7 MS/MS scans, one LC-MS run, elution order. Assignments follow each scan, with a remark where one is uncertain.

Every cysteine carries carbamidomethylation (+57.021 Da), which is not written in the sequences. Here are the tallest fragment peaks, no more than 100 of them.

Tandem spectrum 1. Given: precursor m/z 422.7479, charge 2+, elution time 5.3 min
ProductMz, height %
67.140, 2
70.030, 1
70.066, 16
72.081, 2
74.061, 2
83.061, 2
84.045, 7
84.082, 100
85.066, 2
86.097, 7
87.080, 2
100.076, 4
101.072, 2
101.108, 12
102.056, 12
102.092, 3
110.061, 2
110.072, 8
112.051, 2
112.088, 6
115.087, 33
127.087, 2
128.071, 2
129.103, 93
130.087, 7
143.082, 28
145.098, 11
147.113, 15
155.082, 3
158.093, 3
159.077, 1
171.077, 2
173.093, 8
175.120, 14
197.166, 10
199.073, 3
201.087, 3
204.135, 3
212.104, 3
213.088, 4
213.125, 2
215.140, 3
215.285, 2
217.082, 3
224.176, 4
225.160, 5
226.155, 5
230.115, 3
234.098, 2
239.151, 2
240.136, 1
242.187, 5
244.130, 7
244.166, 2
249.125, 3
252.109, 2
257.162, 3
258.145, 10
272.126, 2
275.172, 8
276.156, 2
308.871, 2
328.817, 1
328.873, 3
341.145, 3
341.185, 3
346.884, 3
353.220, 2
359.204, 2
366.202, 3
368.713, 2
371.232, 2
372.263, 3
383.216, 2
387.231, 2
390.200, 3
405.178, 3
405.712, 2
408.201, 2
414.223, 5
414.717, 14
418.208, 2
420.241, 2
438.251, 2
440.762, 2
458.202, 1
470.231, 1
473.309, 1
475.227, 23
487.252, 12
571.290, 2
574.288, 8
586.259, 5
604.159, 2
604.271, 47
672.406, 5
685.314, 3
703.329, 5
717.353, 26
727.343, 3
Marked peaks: 147.113 y(1), 372.263 y(3), 473.309 y(4), 672.406 y(7), 387.231 y(8)^2+, 173.093 b(2), 230.115 b(3), 129.103 y(1)-18, 130.087 y(1)-17, 155.082 b(2)-18, 212.104 b(3)-18, 341.185 b(8)-17^2+, 145.098 a(2), 70.066 Imm-P, 74.061 Imm-T, 84.082 Imm-K-17, 101.108 Imm-K
Peptide call: ATGAATPKK
Confidence: uncertain, 45%
Other candidates: KELQAAGK, outside chance, 15%
Another precursor seems to contribute: AAESPDQK (2+, m/z 423.20): 143.082 b(2), 272.126 b(3), 275.172 y(2), 390.200 y(3), 487.252 y(4), 574.288 y(5), 703.329 y(6)

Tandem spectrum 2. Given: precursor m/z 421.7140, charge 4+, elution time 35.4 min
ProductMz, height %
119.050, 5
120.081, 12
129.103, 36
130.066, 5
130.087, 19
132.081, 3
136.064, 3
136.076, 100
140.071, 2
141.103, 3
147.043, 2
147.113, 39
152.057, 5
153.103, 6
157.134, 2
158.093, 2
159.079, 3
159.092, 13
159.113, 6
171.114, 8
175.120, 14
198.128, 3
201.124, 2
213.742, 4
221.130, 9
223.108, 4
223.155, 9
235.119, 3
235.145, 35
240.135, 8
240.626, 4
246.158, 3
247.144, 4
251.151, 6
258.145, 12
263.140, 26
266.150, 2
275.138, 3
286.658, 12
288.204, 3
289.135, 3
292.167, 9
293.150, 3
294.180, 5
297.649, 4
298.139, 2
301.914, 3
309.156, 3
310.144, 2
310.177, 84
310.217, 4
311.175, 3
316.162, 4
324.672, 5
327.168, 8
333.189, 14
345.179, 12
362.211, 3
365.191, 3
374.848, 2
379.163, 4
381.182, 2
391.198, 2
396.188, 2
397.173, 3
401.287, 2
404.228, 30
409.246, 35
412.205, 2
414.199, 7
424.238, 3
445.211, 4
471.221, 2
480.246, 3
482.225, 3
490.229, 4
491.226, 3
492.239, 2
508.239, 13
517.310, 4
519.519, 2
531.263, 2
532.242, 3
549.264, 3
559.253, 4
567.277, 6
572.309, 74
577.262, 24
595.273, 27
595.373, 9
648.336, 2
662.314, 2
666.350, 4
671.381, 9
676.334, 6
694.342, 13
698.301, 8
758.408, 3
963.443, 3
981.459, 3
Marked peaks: no ion series assigned
Peptide call: no peptide assigned
A peptide near this m/z would explain some peaks: KESYSVYVYK (3+, m/z 422.55): 147.113 y(1), 258.145 b(2), 310.177 y(2), 345.179 b(3), 409.246 y(3), 508.239 b(4), 572.309 y(4), 595.273 b(5), 671.381 y(5), 694.342 b(6), 758.408 y(6)

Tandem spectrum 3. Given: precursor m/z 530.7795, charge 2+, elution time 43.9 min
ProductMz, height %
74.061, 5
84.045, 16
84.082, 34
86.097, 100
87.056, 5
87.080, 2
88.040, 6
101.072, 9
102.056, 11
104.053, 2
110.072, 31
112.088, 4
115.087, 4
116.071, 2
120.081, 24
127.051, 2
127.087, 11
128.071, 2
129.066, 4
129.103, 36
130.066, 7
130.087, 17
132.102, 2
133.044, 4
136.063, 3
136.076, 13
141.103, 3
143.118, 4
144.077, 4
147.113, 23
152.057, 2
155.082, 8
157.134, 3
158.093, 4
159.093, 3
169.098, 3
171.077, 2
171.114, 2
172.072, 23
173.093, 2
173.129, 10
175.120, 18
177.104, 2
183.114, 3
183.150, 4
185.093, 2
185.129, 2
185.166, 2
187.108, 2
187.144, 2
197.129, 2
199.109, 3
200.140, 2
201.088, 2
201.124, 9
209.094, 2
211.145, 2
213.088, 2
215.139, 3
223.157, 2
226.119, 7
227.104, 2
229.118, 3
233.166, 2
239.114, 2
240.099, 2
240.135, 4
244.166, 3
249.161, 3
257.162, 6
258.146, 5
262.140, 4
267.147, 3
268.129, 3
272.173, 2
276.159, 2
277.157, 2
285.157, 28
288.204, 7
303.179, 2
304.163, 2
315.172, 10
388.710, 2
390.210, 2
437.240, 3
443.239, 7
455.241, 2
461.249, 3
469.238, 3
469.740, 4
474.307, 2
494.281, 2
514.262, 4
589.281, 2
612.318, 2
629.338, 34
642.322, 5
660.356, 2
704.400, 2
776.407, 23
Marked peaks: 175.120 y(1), 390.210 y(4), 461.249 y(5), 629.338 y(7), 315.172 y(7)^2+, 776.407 y(8), 388.710 y(8)^2+, 172.072 b(2), 285.157 b(3), 158.093 y(1)-17, 443.239 y(5)-18, 612.318 y(7)-17, 267.147 b(3)-18, 268.129 b(3)-17, 87.056 a(1), 144.077 a(2), 257.162 a(3), 101.072 internal-AG-28, 129.066 internal-AG, 141.103 internal-PA-28, 143.118 internal-GI-28, 169.098 internal-PA, 171.114 internal-GI, 240.135 internal-PAA, 86.097 Imm-L/I, 112.088 Imm-R-17, 120.081 Imm-F
Peptide call: NGIFPAAAGSR
Confidence: favoured, 65%

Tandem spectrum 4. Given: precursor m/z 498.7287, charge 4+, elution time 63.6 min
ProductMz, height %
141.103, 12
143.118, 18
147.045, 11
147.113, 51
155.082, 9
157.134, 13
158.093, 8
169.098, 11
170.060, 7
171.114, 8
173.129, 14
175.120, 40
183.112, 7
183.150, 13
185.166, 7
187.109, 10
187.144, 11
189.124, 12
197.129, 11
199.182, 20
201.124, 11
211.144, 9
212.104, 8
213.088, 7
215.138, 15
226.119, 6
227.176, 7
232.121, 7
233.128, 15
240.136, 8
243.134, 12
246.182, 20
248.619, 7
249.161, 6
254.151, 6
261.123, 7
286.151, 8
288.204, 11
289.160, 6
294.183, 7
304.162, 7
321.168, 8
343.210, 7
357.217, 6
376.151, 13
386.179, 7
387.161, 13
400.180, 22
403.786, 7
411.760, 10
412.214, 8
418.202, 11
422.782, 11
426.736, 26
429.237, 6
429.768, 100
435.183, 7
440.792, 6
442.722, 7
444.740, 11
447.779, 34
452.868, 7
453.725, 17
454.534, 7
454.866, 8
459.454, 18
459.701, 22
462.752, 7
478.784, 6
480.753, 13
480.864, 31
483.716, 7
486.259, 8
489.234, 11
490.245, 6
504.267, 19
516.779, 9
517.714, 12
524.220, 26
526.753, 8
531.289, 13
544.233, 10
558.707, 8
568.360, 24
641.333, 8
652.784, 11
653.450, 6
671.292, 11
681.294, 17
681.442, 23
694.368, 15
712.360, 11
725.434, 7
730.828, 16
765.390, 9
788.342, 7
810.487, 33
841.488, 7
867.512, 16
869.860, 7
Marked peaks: no ion series assigned
Peptide call: unknown

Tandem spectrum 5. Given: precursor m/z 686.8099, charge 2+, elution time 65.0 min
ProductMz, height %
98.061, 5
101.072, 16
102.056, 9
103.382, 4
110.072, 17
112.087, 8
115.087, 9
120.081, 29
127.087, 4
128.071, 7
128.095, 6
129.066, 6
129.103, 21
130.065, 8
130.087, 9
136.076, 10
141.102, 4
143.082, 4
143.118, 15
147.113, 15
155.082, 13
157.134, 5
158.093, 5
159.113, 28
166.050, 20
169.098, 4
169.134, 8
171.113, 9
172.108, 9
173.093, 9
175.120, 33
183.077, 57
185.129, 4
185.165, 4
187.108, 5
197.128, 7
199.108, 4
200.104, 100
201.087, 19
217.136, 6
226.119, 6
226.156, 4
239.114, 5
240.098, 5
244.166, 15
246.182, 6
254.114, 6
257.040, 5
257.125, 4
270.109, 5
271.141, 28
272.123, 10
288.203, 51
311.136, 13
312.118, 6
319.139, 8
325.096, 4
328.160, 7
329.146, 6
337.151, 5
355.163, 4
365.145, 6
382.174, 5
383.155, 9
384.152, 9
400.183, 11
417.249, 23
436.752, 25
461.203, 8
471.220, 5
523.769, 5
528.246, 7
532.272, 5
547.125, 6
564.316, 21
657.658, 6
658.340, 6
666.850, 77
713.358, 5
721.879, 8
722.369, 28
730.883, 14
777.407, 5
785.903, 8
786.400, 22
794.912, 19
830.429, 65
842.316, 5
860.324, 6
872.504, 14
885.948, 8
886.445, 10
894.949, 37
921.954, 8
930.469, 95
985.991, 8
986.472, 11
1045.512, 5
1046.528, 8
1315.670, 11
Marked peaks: no ion series assigned
Peptide call: not identified

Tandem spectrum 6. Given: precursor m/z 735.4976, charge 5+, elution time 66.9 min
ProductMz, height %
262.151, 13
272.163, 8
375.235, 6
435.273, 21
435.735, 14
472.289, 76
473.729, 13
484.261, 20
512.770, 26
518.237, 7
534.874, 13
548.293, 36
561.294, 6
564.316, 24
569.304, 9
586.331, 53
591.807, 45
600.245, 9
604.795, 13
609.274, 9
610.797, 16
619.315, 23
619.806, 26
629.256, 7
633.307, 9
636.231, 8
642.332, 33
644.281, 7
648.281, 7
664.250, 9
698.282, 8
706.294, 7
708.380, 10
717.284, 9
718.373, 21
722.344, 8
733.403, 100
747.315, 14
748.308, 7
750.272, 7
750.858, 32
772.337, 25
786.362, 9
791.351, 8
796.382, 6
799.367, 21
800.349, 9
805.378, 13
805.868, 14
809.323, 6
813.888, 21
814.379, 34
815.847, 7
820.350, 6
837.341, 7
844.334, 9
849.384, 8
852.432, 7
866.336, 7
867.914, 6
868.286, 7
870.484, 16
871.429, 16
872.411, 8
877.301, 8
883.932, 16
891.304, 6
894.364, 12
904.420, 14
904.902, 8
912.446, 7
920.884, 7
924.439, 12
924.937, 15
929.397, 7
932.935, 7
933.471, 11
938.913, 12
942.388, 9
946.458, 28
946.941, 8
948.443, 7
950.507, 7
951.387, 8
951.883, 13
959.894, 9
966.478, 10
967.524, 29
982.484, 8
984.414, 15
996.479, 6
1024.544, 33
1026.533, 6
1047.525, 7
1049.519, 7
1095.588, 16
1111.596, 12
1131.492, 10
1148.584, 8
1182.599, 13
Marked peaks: no ion series assigned
Peptide call: unknown

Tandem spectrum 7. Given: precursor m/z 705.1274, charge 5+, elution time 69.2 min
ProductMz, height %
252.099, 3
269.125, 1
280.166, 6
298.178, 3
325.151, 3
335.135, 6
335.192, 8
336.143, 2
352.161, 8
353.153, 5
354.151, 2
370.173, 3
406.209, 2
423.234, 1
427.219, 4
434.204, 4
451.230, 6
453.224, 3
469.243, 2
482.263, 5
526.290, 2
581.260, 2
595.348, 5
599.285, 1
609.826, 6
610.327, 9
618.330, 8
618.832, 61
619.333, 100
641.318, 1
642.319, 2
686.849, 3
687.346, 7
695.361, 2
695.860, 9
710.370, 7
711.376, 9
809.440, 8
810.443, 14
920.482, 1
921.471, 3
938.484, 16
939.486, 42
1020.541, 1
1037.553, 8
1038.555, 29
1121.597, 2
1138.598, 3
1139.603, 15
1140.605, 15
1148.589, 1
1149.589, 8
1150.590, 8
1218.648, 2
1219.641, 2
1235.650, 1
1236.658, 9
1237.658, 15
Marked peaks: no ion series assigned
Peptide call: unidentified

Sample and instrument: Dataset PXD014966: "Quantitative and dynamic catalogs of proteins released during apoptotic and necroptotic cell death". Organism(s): Homo sapiens. The study maps proteins released by human myeloid cells undergoing TNF-induced apoptosis or necroptosis using label-free proteomics in time-course experiments. These runs are total proteomes of cells treated with vehicle, a caspase inhibitor, or TNF plus a SMAC mimetic for 1 to 7 hours. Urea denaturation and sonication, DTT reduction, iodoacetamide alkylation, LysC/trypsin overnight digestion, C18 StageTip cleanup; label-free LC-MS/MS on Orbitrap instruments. Sample details: treatment: vehicle (DMSO); time: 7 h; method: label-free. The peptides result from digestion with trypsin. Fragment ions were generated by HCD.